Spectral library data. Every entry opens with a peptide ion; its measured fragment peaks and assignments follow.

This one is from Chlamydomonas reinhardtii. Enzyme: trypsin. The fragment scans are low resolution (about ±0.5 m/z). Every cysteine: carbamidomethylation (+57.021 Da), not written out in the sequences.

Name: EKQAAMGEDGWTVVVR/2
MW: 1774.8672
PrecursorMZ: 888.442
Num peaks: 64
534.6 27
535.4 11
573.4 9 y(5)
641.0 8
672.7 100
673.5 63
694.0 14
707.5 9
711.0 26
712.0 14
726.5 10
729.5 7
751.1 8
752.5 8
759.9 31 y(14)²⁺
760.8 7
796.8 12
797.9 8
816.5 30 y(7)
817.5 13 y(7) isotope
824.1 9 y(15)²⁺
827.5 9 b(8)-H2O
834.6 8
836.5 79
848.6 9
856.5 10
857.7 8
862.2 10
870.2 22
871.1 21
872.3 9
879.6 55 precursor-H2O²⁺
931.5 17 y(8)
950.8 17
951.7 15
960.5 13 b(9)
975.5 9
985.7 7
992.4 7
995.4 8
996.4 32
1018.8 23
1024.7 7
1038.9 18
1040.0 16
1060.7 12 y(9)
1093.7 45
1094.7 10
1117.6 54 y(10)
1118.6 20 y(10) isotope
1139.4 21
1140.4 11
1199.8 12
1201.8 7
1203.7 8 b(11)
1248.7 32 y(11)
1249.7 17 y(11) isotope
1300.8 9
1319.7 20 y(12)
1320.8 12 y(12) isotope
1344.8 10
1345.8 8
1390.8 18 y(13)
1391.9 11 y(13) isotope
Assignment confidence: 0.99

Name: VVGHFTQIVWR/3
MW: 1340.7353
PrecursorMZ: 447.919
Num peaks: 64
171.1 10 a(2)
183.1 3
197.2 6
199.1 8 b(2)
228.1 7 a(3)
230.6 4
287.3 6
327.3 7
329.8 5
337.2 6
344.2 5
361.2 20 y(2)
362.3 5 y(2) isotope
371.4 8
376.5 10
384.2 19
385.1 20 b(7)²⁺
385.9 8
387.2 13
390.9 5
392.3 13
395.2 3
411.9 6
412.6 5
413.2 100
414.0 4
419.2 3
427.9 21
429.0 3
430.2 10
431.1 3
432.6 9 b(8)-H2O²⁺
433.3 12
438.2 4
440.4 5
441.4 4
456.3 6
460.3 37 y(3)
461.3 11 y(3) isotope
491.4 9 b(9)²⁺
507.3 3
550.3 8
551.3 3
555.1 4
563.7 17
564.3 9
569.5 19
572.5 88 y(9)²⁺
573.3 43
574.4 9
575.5 3
613.1 4
622.0 20 y(10)²⁺
622.8 4
641.5 3 b(6)
668.5 24
669.5 3
670.3 4
697.4 6
698.4 3
769.5 11 b(7)
770.6 5 b(7) isotope
783.6 3
882.6 4 b(8)
Assignment confidence: 0.99

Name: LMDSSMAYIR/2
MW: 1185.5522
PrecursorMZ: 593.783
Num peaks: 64
217.1 10 a(2)
230.1 6
245.1 10 b(2)
274.2 5
288.3 6 y(2)
360.2 7 b(3)
373.3 12
374.3 9
447.2 5 b(4)
451.3 9 y(3)
478.6 5
482.3 5
486.4 8
487.4 7
518.9 13
522.3 13 y(4)
537.2 5
553.1 11
558.2 31
559.1 11
566.6 17
567.4 14
568.2 7
575.5 39
576.3 81
577.3 15
581.5 11
584.6 100 precursor-H2O²⁺
585.4 30
599.5 6
600.5 12
601.5 5
611.4 5
612.0 5
644.4 13
645.4 15
646.4 11
653.4 10 y(5)
665.5 13 b(6)
666.5 8
687.3 8
704.4 6
713.6 6
722.2 10
723.0 7
740.4 8 y(6)
741.5 6
744.4 6
758.6 5
767.2 5
778.8 7
779.6 7
807.8 10
812.5 5
827.5 17 y(7)
828.5 7 y(7) isotope
924.5 6 y(8)-H2O
942.5 54 y(8)
943.5 23 y(8) isotope
954.7 5
955.7 22
956.7 16
1019.6 6
1020.5 6
Assignment confidence: 0.99

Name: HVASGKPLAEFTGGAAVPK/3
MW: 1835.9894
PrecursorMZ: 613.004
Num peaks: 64
209.1 10 a(2)
237.1 17 b(2)
244.1 17 y(2)
290.2 4
395.7 5 b(8)²⁺
431.4 6 b(9)²⁺
434.2 5 b(5)-H2O
440.2 4
486.8 4 b(10)-H2O²⁺
496.0 10 b(10)²⁺
498.9 6
499.8 9
518.2 4
521.2 15
547.2 4
555.6 4
556.3 14
569.6 13 b(11)²⁺
580.4 4 b(6)
589.4 5
592.5 6
595.0 6
596.0 18
597.4 5
599.3 13 y(7)
600.5 8
601.5 7
604.0 16
604.9 10
607.0 4
620.4 5
630.0 4
657.5 4
691.4 8
693.1 9
693.9 4
700.4 8 y(8)
701.5 4 y(8) isotope
706.4 8
712.6 9 b(15)²⁺
713.6 7
721.9 4 y(15)²⁺
732.4 8
748.1 28 b(16)²⁺
749.2 16
765.7 14 y(16)²⁺
775.3 4
783.6 4
788.6 6
791.9 4
792.6 6
797.7 31 b(17)²⁺
798.5 8
801.0 60 y(17)²⁺
801.7 100
847.5 8 y(9)
848.4 4 y(9) isotope
850.8 20 y(18)²⁺
851.6 6
976.5 5 y(10)
977.6 4
1257.7 6 y(13)
1258.8 5 y(13) isotope
1357.8 4
Assignment confidence: 0.99

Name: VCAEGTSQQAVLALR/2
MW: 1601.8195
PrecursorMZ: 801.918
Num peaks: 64
288.2 4 y(2)
359.2 9 y(3)
472.3 17 y(4)
473.3 5 y(4) isotope
571.4 7 y(5)
586.8 4
600.2 6 b(6)-H2O
607.8 5
625.3 7 y(6)-NH3
632.6 4
641.7 5
642.4 7 y(6)
645.2 7
646.9 5
647.9 5
654.0 6
656.8 81
657.5 55
664.0 4
672.5 9 y(13)²⁺
680.2 5
704.8 5
715.0 7
752.6 12 y(14)²⁺
758.4 7
766.5 7
770.4 9 y(7)
774.9 6
775.7 5
783.2 17
784.2 33
785.4 10
789.4 4
790.5 6
792.6 19 precursor-H2O²⁺
793.4 9
814.2 4
817.5 4
854.4 4
873.6 9
881.7 5
898.3 8
899.6 4
938.2 8
968.0 5
969.2 5
984.8 100
985.7 79
986.7 8
987.5 4
1024.3 6
1025.4 7
1065.5 13
1066.1 7
1113.6 8 b(11)-H2O
1131.4 14 b(11)
1132.6 6 b(11) isotope
1143.7 19 y(11)
1144.6 8 y(11) isotope
1244.6 5 b(12)
1272.7 5 y(12)
1343.6 6 y(13)
1344.7 5 y(13) isotope
1428.7 5 b(14)
Assignment confidence: 0.99